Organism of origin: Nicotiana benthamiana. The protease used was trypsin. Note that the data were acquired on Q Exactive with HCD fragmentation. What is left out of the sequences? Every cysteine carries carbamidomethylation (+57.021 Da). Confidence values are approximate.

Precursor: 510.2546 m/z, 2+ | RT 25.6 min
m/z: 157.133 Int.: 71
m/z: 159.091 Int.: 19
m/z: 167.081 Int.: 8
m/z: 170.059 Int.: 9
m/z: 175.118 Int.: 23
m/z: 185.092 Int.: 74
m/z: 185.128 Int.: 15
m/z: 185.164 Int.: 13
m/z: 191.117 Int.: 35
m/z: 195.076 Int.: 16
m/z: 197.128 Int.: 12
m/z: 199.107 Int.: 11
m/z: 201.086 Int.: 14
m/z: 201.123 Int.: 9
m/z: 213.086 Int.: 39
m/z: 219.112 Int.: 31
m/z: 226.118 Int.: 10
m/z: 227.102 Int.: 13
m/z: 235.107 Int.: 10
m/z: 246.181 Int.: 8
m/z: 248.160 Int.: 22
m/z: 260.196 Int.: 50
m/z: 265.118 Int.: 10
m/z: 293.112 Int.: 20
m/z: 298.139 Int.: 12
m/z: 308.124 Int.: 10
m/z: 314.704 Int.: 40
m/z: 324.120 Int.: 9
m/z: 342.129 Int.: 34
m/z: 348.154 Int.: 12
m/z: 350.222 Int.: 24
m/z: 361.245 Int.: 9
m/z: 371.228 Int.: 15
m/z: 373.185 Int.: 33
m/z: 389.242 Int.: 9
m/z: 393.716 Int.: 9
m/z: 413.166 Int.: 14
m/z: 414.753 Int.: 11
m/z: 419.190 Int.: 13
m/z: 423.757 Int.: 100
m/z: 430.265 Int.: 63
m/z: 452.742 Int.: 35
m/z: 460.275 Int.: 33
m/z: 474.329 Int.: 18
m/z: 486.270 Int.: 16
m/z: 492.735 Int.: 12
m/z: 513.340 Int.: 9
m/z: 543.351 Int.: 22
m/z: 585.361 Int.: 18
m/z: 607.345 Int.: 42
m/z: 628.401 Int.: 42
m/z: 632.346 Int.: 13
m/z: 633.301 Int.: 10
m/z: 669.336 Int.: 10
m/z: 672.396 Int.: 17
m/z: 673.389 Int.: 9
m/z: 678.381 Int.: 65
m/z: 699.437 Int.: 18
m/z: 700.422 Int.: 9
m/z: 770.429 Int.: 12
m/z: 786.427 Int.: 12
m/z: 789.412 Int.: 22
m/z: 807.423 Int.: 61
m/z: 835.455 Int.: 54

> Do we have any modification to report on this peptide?
No, none to report.

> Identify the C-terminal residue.
It is lysine (K).

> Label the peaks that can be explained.
y2 = 260.196; y3 = 389.242; y4 = 460.275; y5 = 607.345; y6 = 678.381; y7 = 807.423; y8 2+ = 452.742; b2 = 213.086; b3 = 342.129; b4 = 413.166; y3-H2O = 371.228; y7-H2O = 789.412; b2-H2O = 195.076; b3-H2O = 324.120; a2 = 185.092; int(PEA) = 298.139; int(EAF) = 348.154; int(EAFA) = 419.190

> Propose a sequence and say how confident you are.
DPEAFAELK
Match probability: 0.99

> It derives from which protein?
Chlorophyll a-b binding protein 21, chloroplastic (CAB21, P27493, Nicotiana tabacum), residues 202 to 210 (other genes whose proteins hold it: 51).